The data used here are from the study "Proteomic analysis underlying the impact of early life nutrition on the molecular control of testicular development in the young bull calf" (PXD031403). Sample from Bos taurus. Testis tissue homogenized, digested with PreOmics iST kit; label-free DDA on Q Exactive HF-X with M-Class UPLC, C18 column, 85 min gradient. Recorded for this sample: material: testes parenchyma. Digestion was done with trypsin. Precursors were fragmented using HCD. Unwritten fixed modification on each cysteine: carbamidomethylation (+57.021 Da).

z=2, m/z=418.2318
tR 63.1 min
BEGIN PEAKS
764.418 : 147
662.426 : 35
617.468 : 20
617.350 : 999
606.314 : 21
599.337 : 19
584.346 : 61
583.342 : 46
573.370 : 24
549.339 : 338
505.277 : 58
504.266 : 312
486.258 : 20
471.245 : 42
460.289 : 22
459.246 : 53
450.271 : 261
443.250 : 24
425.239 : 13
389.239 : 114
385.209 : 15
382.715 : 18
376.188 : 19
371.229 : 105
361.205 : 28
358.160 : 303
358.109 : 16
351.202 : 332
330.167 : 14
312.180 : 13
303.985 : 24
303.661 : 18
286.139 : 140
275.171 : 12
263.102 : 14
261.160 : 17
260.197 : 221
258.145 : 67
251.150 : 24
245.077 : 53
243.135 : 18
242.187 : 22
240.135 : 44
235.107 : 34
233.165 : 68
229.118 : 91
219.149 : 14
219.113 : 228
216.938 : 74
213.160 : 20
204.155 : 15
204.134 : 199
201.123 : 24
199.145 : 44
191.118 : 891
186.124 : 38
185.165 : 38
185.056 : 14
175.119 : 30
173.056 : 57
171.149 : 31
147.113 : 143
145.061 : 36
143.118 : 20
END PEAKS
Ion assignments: 147.113 = y1 +K, 260.197 = y2 +L, 389.239 = y3 +E, 504.266 = y4 +D, 617.350 = y5 +L, 764.418 = y6 +F, 382.715 = y6^2, 219.113 = b2 +AF, 242.187 = y2-H2O, 371.229 = y3-H2O, 486.258 = y4-H2O, 599.337 = y5-H2O, 191.118 = a2, 201.123 = internal-LD-CO, 229.118 = internal-LD, 233.165 = internal-FL-CO, 243.135 = internal-EL, 245.077 = internal-DE, 261.160 = internal-FL, 358.160 = internal-LDE, 376.188 = internal-FLD, 471.245 = internal-LDEL
Likeliest peptide: AFLDELK - 99%
Theoretical neutral mass: 834.4487 Da; Matched intensity: 62%; Bonds covered: 6 of 6; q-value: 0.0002; Protein: glutamate carboxypeptidase II (FOLH1, F1MUP1); Taxon: Bos taurus; Observed mass: 834.449 Da; Order taken from the database: none
Probably mixed in: DGLVVFGK (2+, m/z 417.74): 173.056 = b2, 204.134 = y2, 286.139 = b3, 351.202 = y3, 385.209 = b4, 450.271 = y4, 549.339 = y5, 662.426 = y6